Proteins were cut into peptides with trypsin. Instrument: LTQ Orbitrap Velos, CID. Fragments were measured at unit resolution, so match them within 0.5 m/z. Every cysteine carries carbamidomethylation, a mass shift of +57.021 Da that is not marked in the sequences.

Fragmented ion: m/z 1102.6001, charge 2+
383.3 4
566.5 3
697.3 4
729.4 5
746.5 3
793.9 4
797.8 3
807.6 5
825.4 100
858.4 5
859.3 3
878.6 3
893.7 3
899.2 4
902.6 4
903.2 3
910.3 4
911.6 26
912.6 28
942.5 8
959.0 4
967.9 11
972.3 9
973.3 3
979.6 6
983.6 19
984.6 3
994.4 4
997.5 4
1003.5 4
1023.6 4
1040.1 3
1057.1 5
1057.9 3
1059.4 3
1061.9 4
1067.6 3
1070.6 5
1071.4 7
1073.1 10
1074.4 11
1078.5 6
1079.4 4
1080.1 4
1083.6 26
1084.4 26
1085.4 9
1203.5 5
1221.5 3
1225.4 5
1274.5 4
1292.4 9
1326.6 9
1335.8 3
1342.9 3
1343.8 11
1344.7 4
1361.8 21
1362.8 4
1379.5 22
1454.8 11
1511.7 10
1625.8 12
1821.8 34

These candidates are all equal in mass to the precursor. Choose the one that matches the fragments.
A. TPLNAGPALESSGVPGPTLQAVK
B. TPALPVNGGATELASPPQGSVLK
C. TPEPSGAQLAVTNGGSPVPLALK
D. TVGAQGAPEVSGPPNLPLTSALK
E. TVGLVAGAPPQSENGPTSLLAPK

B fits best. Matched b and y ions per candidate: 2 for A, 19 for B, 1 for C, 5 for D and 3 for E.

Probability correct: 0.99
Annotated peaks: b4 = 383.3, y8 = 825.4, y19 2+ = 911.6, y9 = 912.6, y20 2+ = 967.9, b11 = 979.6, y10 = 983.6, y10 13C = 984.6, y21 2+ = 1003.5, y11-H2O = 1078.5, y11-H2O 13C = 1079.4, b13-H2O = 1203.5, b13 = 1221.5, y12 = 1225.4, b14-H2O = 1274.5, b14 = 1292.4, y13 = 1326.6, b15-H2O = 1361.8, b15 = 1379.5, y15 = 1454.8, y16 = 1511.7, y17 = 1625.8, y19 = 1821.8